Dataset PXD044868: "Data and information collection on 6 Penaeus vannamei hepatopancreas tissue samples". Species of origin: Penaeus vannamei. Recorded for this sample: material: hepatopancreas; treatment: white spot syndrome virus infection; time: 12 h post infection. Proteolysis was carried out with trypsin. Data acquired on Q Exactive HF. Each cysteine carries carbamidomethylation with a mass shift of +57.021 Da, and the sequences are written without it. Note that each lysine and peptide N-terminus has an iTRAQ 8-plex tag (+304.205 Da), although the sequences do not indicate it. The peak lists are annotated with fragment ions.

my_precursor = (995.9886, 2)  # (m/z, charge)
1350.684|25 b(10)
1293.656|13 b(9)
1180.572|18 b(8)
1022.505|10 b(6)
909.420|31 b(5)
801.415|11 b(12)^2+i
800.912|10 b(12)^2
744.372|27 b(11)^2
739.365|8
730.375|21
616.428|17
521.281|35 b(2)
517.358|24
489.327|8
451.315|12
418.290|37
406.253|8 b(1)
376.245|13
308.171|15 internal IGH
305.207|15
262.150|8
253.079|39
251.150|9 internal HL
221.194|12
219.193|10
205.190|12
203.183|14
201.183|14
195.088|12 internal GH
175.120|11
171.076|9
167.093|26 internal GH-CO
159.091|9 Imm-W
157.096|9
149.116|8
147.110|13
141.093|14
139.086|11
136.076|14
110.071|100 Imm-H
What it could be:
1. TDWSDITGIGHLWAD [99%]
Modified residues: only the fixed ones
Error: -5.7 ppm
Intensity explained: 50%
Bond coverage: 9 of 14
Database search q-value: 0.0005
Precursor neutral mass: 1989.963 Da
Specificity: one end was not made by the enzyme
Order not fixed by the main ion series: W3-D5, T7-G8, W13-D15